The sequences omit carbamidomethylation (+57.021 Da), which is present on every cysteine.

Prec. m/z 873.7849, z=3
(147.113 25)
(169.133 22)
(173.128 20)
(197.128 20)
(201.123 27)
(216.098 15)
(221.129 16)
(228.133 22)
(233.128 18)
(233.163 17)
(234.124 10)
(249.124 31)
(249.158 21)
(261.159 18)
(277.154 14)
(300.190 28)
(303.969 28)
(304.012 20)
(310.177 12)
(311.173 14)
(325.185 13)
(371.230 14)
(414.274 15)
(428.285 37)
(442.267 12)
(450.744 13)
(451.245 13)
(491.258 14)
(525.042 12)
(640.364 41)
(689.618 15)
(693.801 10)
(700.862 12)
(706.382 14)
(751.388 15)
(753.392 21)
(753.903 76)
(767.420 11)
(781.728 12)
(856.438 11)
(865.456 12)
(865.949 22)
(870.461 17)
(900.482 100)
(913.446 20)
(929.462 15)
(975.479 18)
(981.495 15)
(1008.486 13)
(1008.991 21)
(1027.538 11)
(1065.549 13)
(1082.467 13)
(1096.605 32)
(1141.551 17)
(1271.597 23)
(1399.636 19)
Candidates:
1. SLVAAPVEIAECGPEPVPYPDPALK	highly likely, 90%
Elemental formula: C119H187N27O37S; Calculated monoisotopic mass: 2618.3302 Da; Bonds covered: 10 of 24; Protein match: Neurobeachin (NBEA, A0A3Q1MIS5); Protein positions: 1748-1772; Taxon: Bos taurus; Measured neutral mass: 2618.333 Da; Stretches of unproven order: S1-L2, P6-E8, I9-E15, P16-V17, P18-Y19, P20-D21, P22-L24
Peaks accounted for:
| m/z | ion |
|---|---|
| 147.113 | y1 |
| 173.128 | a2 |
| 201.123 | b2 |
| 300.190 | b3 |
| 371.230 | b4 |
| 414.274 | a5 |
| 428.285 | y4 |
| 442.267 | b5 |
| 450.744 | y8^2+ |
| 451.245 | y8^2+ 13C |
| 640.364 | y6 |
| 767.420 | b8 |
| 900.482 | y8 |
| 1096.605 | y10 |

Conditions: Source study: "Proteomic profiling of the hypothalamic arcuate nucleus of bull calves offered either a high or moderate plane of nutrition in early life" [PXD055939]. The biological material was derived from Bos taurus. The study asks how a high versus moderate plane of nutrition from 2 to 12 weeks of age affects the proteome of the hypothalamic arcuate nucleus in dairy bull calves, in the context of earlier reproductive development. Arcuate nucleus tissue was collected at 12 weeks of age from calves in both diet groups and analysed by label-free proteomics, alongside miRNA and mRNA sequencing. Recorded for this sample: material: hypothalamic arcuate nucleus. Enzyme: trypsin. Spectra were recorded on Q Exactive HF using HCD fragmentation.